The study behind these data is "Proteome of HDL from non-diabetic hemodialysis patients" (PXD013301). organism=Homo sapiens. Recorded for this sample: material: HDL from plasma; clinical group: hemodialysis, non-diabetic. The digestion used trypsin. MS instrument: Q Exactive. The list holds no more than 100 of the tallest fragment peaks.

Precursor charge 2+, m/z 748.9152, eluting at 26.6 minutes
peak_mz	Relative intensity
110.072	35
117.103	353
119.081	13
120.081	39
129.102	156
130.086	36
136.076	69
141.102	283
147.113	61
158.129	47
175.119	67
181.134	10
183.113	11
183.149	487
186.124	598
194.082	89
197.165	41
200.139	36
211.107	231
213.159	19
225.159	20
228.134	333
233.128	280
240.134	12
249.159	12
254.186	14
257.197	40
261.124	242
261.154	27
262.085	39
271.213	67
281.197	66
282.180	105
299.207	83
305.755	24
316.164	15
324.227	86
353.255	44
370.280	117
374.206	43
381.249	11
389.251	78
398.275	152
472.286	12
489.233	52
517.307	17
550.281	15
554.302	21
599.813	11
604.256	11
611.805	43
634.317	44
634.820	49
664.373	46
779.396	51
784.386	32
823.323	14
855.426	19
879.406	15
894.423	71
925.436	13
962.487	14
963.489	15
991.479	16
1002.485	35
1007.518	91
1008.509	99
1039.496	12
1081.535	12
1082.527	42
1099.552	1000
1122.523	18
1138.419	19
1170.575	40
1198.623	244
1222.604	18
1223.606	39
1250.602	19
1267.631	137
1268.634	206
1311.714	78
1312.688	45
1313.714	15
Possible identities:
- K(+57.02)LVPFATELHER, 65%
- (+57.02)-KLVPFATELHER, 20%
Protein: Apolipoprotein A-IV (APOA4, P06727) | Protein's organism: Homo sapiens
Peak annotations (first sequence): 1099.552: y(9), 1198.623: y(10), 398.275: b(3), 370.280: a(3), 282.180: b(2)-NH3, 299.207: b(2), 1311.714: y(11), 271.213: a(2), 175.119: y(1), 281.197: b(2)-H2O, 158.129: a(1), 1082.527: y(9)-NH3, 120.081: immonium F, 110.072: immonium H, 1002.485: y(8), 784.386: y(6), 554.302: y(4), 855.426: y(7), 316.164: PFA internal, 550.281: y(9)(2+), 1081.535: y(9)-H2O, 381.249: b(3)-NH3, 599.813: y(10)(2+)